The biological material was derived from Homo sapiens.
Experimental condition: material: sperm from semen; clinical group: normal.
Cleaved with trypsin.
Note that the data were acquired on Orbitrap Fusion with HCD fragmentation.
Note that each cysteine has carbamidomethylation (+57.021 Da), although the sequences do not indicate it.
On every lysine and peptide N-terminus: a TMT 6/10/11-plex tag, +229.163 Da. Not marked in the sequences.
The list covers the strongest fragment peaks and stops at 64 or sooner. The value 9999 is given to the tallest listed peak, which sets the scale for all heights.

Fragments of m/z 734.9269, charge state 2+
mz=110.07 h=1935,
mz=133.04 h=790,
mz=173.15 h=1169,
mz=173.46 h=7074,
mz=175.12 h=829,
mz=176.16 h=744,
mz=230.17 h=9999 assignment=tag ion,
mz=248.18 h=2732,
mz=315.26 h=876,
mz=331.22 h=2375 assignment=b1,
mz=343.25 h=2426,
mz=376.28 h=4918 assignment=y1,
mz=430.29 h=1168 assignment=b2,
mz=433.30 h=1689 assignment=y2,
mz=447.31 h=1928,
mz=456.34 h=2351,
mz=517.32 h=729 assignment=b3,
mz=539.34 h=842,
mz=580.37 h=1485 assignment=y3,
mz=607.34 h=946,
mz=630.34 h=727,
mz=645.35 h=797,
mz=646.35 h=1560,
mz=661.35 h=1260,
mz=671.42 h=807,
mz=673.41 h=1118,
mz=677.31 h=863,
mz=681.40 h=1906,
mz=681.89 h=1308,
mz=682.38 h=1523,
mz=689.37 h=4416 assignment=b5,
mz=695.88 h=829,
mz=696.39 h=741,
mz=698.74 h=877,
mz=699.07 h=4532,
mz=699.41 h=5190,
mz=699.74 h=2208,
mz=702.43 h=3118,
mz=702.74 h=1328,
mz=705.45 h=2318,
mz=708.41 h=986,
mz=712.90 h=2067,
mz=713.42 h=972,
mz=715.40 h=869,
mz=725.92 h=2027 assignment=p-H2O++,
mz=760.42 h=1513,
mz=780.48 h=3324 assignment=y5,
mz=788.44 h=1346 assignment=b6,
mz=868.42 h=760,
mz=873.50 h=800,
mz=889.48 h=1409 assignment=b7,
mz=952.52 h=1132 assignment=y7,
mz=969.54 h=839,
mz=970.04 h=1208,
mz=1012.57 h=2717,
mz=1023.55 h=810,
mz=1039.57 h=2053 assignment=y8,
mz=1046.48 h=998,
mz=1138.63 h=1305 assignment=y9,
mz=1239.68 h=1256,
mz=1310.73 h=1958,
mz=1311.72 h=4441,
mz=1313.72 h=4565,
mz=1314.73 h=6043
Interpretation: TVSGDVTFGK
Estimated confidence: secure
PTMs: only the fixed ones
Formula: C60[13C]8H111N13[15N]2O20
Calculated monoisotopic mass: 1467.8339 Da
Precursor mass error: +3.6 ppm
Matched intensity: 30%
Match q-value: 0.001
From protein: UTP--glucose-1-phosphate uridylyltransferase (UGP2, Q16851)
Position in protein: 459-468
Neutral mass: 1467.839 Da
Cleavage: one end was not made by the enzyme